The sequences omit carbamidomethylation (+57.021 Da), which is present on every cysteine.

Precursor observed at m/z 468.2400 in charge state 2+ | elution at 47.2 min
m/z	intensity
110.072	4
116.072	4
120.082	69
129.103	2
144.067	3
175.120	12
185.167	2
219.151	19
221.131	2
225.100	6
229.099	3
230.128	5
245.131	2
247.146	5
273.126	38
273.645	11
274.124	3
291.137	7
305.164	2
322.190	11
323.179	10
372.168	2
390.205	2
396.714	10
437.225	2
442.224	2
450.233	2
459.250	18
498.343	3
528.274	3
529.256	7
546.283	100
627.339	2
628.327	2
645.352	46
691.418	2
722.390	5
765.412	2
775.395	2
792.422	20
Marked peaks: 546.283 is y4, 120.082 is Imm-F, 645.352 is y5, 273.126 is b2-H2O, 792.422 is y6, 219.151 is int FV-CO, 459.250 is y3, 175.120 is y1, 273.645 is y4^2, 322.190 is y2, 396.714 is y6^2, 323.179 is y5^2, 291.137 is b2, 529.256 is y4-NH3, 225.100 is int SH, 247.146 is int FV, 116.072 is a1, 110.072 is Imm-H, 144.067 is b1, 528.274 is y4-H2O, 372.168 is int SHF, 390.205 is b3, 305.164 is y2-NH3, 627.339 is y5-H2O, 442.224 is y3-NH3, 628.327 is y5-NH3, 775.395 is y6-NH3
Best candidate: (ac)-TFVSHFR (prob. 0.90)
Bonds covered: 6 of 6; Protein: N-acetylglucosamine-1-phosphodiester alpha-N-acetylglucosaminidase (NAGPA, Q9UK23); Residues: 80-86; Protein's organism: Homo sapiens

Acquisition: Sample from Homo sapiens. The digest was prepared with trypsin. Dissociation method: HCD.